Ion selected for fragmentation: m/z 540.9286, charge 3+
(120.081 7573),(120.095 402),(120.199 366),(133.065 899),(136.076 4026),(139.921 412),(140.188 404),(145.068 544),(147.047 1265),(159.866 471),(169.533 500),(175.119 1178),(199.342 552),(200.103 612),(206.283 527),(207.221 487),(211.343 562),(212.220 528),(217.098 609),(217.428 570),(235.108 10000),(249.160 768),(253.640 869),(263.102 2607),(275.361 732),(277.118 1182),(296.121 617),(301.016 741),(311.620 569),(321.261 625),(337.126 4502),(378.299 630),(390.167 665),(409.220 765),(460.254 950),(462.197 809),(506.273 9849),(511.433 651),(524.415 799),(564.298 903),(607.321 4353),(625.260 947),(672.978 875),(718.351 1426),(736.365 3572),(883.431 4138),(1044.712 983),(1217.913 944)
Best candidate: DFAGAYIFETPAYR
Confidence in the match: high
Other contenders: n/a
Modified residues: none | Molecular formula: C77H105N17O22 | Calculated monoisotopic mass: 1619.7620 Da | Precursor mass error: +1.2 ppm | Matched intensity: 68% | Organism: Candidatus Thiodictyon | Observed mass: 1619.764 Da | Order not shown by the fragments: D1-F2, A3-A5, A12-Y13
Explained peaks: 120.081 -> Imm-F, 136.076 -> Imm-Y, 175.119 -> y1, 200.103 -> int. AGA, 235.108 -> a2, 253.640 -> y4++, 263.102 -> b2, 277.118 -> int. FE, 409.220 -> y3, 462.197 -> b5, 506.273 -> y4, 607.321 -> y5, 625.260 -> b6, 718.351 -> y6-H2O, 736.365 -> y6, 883.431 -> y7

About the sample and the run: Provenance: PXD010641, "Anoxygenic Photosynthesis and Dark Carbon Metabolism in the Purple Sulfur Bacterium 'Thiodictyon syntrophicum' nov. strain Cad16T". This one is from Candidatus Thiodictyon syntrophicum str. Cad16. The sample: strain: Cad16T; genome: GCA_002813775.1; material: cells from in situ dialysis bag culture; medium: autotrophic Pfennig's medium II; setting: Lake Cadagno chemocline, in situ. Protein cleavage by trypsin. These are HCD spectra acquired on Q Exactive.